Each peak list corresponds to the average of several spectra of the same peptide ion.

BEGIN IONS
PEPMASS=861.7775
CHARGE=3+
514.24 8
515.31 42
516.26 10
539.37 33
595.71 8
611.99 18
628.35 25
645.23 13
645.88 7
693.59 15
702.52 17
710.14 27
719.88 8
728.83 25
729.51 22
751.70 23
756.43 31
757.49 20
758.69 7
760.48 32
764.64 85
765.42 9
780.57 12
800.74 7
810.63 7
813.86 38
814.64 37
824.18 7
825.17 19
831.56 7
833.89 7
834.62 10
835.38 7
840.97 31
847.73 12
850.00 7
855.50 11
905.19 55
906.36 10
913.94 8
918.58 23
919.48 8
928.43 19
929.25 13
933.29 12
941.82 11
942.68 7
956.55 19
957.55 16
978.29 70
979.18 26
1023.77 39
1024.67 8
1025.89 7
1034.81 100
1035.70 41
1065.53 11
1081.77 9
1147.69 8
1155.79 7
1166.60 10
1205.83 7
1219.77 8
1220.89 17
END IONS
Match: [iTRAQ4plex]-FK[iTRAQ4plex]EEDGIDYAAVTVQ[Deamidated]LPGGER, 0.90
Mods: an iTRAQ 4-plex tag on the N-terminus, an iTRAQ 4-plex tag on K2 and deamidation on Q15; Bond coverage: 8 of 20
Matched peaks:
* 515.31 = y5
* 516.26 = y5 M+1
* 611.99 = b8(2+)
* 628.35 = y6
* 693.59 = b3 or b9(2+)
* 719.88 = b10-H2O(2+)
* 728.83 = b10(2+)
* 764.64 = b11(2+)
* 813.86 = b12(2+)
* 824.18 = y16(2+)
* 905.19 = b14-H2O(2+)
* 913.94 = b14(2+)
* 978.29 = b15(2+)

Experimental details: In terms of species, the sample is from Arabidopsis thaliana. Fragmentation mode: CID. Low-resolution MS/MS; allow 0.5 m/z on fragment masses.